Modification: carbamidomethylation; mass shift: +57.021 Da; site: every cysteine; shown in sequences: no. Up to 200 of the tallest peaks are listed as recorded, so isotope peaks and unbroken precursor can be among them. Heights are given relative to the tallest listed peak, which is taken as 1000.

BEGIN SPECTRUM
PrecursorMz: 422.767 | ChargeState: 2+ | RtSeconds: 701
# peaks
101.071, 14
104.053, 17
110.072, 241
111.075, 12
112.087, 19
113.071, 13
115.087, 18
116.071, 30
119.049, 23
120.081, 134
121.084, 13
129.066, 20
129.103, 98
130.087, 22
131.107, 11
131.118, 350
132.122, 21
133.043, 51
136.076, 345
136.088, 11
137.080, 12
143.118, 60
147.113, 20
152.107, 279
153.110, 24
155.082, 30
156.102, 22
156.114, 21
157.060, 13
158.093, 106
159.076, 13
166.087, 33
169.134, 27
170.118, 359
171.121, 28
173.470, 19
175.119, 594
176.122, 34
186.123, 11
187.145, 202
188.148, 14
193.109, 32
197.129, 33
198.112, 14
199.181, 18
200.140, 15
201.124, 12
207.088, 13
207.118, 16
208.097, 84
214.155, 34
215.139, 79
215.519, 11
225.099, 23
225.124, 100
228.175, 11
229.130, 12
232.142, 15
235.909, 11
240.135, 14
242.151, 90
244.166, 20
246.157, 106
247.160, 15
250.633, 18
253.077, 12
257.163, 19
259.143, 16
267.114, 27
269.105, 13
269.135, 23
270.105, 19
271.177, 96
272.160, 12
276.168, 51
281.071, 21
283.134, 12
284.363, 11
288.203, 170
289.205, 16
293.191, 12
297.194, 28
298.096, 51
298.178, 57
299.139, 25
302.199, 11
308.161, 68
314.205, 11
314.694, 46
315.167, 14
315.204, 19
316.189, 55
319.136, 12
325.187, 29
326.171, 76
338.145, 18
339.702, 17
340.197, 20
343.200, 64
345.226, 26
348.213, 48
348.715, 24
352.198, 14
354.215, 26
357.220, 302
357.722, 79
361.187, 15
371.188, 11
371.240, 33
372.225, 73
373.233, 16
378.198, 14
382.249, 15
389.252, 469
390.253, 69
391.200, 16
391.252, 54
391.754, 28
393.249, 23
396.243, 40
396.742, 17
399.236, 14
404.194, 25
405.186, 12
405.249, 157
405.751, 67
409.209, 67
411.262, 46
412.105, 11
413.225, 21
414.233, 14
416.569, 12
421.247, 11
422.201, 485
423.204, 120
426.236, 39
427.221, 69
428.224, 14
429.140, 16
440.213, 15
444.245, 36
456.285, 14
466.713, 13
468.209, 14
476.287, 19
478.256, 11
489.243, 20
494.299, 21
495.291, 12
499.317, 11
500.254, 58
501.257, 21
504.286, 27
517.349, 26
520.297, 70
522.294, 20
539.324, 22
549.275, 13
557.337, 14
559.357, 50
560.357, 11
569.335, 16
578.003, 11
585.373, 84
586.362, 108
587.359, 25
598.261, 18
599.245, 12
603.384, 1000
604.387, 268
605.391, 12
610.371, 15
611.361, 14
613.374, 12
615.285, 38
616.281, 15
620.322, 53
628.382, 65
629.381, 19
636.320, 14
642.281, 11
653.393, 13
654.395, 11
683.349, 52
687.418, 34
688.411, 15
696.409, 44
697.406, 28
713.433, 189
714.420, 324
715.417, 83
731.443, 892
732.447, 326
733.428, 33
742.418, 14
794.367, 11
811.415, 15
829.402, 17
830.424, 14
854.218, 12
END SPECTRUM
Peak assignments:
m/z 175.119: y1 +R
m/z 276.168: y2 +T
m/z 389.252: y3 +L
m/z 603.384: y5 +IT
m/z 302.199: y5^2
m/z 731.443: y6 +Q
m/z 242.151: b2 +LQ
m/z 456.285: b4 +IT
m/z 158.093: y1-NH3
m/z 259.143: y2-NH3
m/z 371.240: y3-H2O
m/z 372.225: y3-NH3
m/z 585.373: y5-H2O
m/z 586.362: y5-NH3
m/z 293.191: y5-H2O^2
m/z 713.433: y6-H2O
m/z 714.420: y6-NH3
m/z 357.220: y6-H2O^2
m/z 225.124: b2-NH3
m/z 653.393: b6-NH3
m/z 214.155: a2
m/z 187.145: int(IT-CO)
m/z 197.129: int(IT-H2O)
m/z 215.139: int(IT)
m/z 298.178: int(TLT-H2O)
m/z 316.189: int(TLT)
m/z 325.187: int(QIT-H2O)
m/z 343.200: int(QIT)
m/z 101.071: imm(Q)
m/z 112.087: imm(R-NH3)
m/z 176.122: y1 iso1
m/z 188.148: int(IT-CO) iso1
m/z 357.722: y6-H2O^2 iso1
m/z 390.253: y3 iso1
m/z 604.387: y5 iso1
m/z 605.391: y5 iso2
m/z 654.395: b6-NH3 iso1
m/z 715.417: y6-NH3 iso1
m/z 732.447: y6 iso1
Sequence: LQITLTR - more likely than not
Neutral mass: 843.519 Da

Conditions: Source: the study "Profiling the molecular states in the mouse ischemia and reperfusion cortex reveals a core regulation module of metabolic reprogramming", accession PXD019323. Source species: Mus musculus. Enzyme used for proteolysis: trypsin. Fragmentation by HCD; spectra measured on Q Exactive Plus.